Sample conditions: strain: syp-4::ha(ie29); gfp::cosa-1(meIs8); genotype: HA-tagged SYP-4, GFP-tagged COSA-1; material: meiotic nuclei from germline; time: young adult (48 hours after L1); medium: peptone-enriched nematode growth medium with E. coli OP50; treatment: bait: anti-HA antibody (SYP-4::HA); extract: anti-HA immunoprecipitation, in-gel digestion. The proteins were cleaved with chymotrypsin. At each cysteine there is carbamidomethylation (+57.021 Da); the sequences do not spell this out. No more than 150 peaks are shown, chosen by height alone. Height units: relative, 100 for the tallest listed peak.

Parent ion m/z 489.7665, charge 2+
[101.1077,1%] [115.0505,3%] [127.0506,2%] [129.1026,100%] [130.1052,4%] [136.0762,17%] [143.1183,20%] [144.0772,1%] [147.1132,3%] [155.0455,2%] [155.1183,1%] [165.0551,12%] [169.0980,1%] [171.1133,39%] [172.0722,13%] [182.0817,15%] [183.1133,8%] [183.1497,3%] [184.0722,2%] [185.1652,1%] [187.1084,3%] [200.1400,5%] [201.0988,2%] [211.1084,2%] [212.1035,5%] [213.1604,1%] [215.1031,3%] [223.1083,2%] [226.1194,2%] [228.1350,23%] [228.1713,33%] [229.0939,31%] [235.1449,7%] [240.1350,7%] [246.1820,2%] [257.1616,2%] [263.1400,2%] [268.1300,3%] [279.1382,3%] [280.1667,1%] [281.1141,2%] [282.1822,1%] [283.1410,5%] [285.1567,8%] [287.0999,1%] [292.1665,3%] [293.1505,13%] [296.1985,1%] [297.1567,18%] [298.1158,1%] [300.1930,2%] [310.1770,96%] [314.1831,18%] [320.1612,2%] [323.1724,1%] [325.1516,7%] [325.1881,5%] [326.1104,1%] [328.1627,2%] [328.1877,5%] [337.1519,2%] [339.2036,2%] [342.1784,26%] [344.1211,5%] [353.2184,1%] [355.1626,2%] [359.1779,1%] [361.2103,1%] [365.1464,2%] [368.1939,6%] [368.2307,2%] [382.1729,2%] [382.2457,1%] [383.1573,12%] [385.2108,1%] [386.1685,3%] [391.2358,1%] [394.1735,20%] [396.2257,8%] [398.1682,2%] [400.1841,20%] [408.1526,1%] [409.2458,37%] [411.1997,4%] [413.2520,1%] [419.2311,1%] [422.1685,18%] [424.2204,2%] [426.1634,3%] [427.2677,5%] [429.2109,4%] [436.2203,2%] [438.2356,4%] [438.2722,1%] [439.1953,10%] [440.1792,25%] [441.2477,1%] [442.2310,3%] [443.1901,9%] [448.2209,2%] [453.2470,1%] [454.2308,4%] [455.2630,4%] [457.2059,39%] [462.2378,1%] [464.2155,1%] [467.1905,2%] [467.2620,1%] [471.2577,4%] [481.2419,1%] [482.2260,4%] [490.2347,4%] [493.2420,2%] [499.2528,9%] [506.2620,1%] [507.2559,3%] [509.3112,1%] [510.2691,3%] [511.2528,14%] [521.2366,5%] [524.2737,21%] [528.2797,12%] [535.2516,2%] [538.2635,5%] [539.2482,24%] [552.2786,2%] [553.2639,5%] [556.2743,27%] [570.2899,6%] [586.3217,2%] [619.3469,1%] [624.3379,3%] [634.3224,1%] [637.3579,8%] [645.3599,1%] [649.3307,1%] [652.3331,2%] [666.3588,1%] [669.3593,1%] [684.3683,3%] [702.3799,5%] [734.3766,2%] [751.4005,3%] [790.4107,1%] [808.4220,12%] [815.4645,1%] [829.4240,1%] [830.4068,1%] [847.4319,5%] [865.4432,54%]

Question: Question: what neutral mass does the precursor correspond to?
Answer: Take the m/z, subtract 1.00728, multiply what remains by 2, and you get 977.518 Da.

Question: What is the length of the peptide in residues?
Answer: The peptide is 9 residues long.

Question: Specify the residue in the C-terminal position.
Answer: Tyrosine, Y.

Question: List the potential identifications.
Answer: LGGNLDVKY [0.99]

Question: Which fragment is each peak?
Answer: 101.11 [imm. K], 136.08 [imm. Y], 143.12 [a2+], 171.11 [b2+], 182.08 [y1+], 200.14 [a3+], 228.14 [b3+], 229.09 [internal-GGN], 285.16 [internal-GNL], 292.17 [y2-H2O+], 293.15 [y2-NH3+], 310.18 [y2+], 314.18 [a4+], 325.15 [b4-NH3+], 328.19 [internal-LDV], 342.18 [b4+], 391.24 [y3-H2O+], 400.18 [internal-GNLD], 409.25 [y3+], 424.22 [y8-H2O++], 427.27 [a5+], 438.24 [b5-NH3+], 442.23 [internal-NLDV], 455.26 [b5+], 506.26 [y4-H2O+], 524.27 [y4+], 552.28 [b6-H2O+], 553.26 [b6-NH3+], 570.29 [b6+], 619.35 [y5-H2O+], 637.36 [y5+], 652.33 [b7-NH3+], 669.36 [b7+], 734.38 [y6-NH3+], 751.40 [y6+], 790.41 [y7-H2O+], 808.42 [y7+], 847.43 [y8-H2O+], 865.44 [y8+]

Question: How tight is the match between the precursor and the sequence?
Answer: m/z (calc) = 489.7664; error = +0.3 ppm.